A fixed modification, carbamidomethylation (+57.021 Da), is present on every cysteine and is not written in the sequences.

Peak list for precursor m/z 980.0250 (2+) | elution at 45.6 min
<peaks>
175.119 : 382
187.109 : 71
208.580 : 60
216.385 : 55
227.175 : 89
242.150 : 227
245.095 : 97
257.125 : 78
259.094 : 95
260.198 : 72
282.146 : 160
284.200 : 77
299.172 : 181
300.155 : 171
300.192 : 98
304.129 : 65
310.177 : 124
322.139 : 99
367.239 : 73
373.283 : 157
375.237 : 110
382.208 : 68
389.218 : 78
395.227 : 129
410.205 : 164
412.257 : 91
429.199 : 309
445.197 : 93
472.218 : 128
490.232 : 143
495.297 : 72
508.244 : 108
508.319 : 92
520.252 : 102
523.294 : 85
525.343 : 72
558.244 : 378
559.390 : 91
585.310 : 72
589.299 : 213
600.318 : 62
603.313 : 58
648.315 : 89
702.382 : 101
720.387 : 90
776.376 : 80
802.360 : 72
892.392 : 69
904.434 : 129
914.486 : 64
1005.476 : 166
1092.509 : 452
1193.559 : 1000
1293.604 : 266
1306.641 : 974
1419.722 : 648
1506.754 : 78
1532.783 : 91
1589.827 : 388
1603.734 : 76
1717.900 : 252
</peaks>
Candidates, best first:
1. LQQGLLLTSTQQQMVDR (prob. 0.99)
Modified residues: none; Theoretical neutral mass: 1958.0255 Da; Precursor mass error: +5.1 ppm; Bonds covered: 14 of 16; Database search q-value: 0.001; Neutral mass: 1958.035 Da; Residues the ladder does not order: L1-Q2, V15-D16
Fragment matches: 1193.559 is y10; 1306.641 is y11; 1419.722 is y12; 1092.509 is y9; 1589.827 is y14; 175.119 is y1; 1717.900 is y15; 242.150 is b2; 299.172 is internal QGL; 1005.476 is y8; 410.205 is b4-17; 904.434 is y7; 520.252 is y4; 412.257 is internal QGLL; 1532.783 is y13; 648.315 is y5; 227.175 is internal LL; 523.294 is b5-17; 776.376 is y6; 389.218 is y3; 257.125 is internal QQ; 914.486 is y16-18(2+)

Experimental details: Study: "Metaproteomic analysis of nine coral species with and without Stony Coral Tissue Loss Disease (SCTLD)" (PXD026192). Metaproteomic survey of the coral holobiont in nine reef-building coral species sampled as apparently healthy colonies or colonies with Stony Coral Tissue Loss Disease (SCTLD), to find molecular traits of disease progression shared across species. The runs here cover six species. Recorded for this sample: organism: Pseudodiploria clivosa; material: coral nubbin (tissue with skeleton). Enzyme: trypsin. Instrument = Orbitrap Fusion Lumos.